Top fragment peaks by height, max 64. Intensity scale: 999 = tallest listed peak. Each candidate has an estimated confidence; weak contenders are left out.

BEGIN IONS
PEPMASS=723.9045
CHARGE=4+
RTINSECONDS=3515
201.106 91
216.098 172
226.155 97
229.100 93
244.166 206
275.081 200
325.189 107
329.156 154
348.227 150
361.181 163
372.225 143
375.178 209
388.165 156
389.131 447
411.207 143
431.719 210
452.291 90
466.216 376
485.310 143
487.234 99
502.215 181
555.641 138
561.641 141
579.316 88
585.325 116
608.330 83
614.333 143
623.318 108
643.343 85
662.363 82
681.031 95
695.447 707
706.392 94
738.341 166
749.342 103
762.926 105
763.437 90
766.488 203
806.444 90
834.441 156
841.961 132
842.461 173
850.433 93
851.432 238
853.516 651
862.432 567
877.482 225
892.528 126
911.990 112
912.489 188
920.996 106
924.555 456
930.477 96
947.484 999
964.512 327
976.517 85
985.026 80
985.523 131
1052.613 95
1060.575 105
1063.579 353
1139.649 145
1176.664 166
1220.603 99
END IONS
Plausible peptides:
  RGDHPWIPKPVQISAASQASAPILGAPK (very high)
Modified residues: none
Formula: C131H210N38O36
Error: +4.1 ppm
Protein match: Microtubule-associated protein 6 (MAP6, Q96JE9)
Protein positions: 168-195
Species: Homo sapiens
Order not fixed by the main ion series: R1-D3, P5-W6, P8-Q12, P22-I23, G25-A26, P27-K28
Fragment matches:
216.098  int. SQ
226.155  y2-H2O
244.166  y2
325.189  int. PVQ
329.156  b3
348.227  y7²⁺
372.225  y4
375.178  b6²⁺
431.719  b7²⁺
452.291  int. PILGA
466.216  b4
485.310  y5
561.641  b15³⁺
585.325  b16³⁺
614.333  b17³⁺
695.447  y7
706.392  b12²⁺
749.342  b6
762.926  b13²⁺
766.488  y8
806.444  b14²⁺
834.441  a7
841.961  b15²⁺
842.461  b15²⁺ iso1
853.516  y9
862.432  b7
877.482  b16²⁺
911.990  b17-H2O²⁺
912.489  b17-NH3²⁺
920.996  b17²⁺
924.555  y10
976.517  b18-NH3²⁺
985.026  b18²⁺
985.523  b18²⁺ iso1
1052.613  y11
1139.649  y12

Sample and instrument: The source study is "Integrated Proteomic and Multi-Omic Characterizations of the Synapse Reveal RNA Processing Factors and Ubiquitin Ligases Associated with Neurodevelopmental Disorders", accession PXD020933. The study's record names Homo sapiens and Mus musculus. Recorded for this sample: strain: hiPSC-derived induced neurons; material: induced neurons; time: 3 weeks; extract: postsynaptic density fraction. Digestion of the proteins employed trypsin. How were the spectra acquired? On Q Exactive, using HCD.